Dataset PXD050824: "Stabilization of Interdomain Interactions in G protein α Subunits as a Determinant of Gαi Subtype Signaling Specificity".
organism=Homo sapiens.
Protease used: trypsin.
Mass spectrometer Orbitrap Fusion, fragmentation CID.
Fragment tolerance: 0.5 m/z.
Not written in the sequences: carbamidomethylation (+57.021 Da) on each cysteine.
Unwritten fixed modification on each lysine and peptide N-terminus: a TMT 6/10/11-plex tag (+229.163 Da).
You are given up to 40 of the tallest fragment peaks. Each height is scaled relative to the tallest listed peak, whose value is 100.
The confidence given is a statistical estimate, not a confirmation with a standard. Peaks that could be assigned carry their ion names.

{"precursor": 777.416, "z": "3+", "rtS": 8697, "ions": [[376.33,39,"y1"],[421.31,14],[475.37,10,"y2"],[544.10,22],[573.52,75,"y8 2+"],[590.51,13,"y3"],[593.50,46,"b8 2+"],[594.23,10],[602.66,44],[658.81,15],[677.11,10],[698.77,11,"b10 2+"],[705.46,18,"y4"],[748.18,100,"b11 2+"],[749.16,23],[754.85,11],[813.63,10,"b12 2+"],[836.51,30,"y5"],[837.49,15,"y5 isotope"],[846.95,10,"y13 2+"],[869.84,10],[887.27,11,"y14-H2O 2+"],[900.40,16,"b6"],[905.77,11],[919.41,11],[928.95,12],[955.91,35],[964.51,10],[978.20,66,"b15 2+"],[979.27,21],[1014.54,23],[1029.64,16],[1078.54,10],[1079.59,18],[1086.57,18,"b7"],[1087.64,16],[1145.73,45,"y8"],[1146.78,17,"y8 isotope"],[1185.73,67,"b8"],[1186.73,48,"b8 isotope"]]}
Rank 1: M(ox)YVFGGWVPLVMDDVK
Confidence: high, 99%
Also possible: none
Modified residues: oxidation on M1 | Calculated mass: 2329.2256 Da | Share of listed intensity explained: 66% | Cleavages seen: 10 of 15 | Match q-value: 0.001 | From protein: Host cell factor 1 (HCFC1, P51610) | Organism: Homo sapiens | Neutral mass: 2329.226 Da | Order not fixed by the main ion series: M1-V3, F4-G6, P9-L10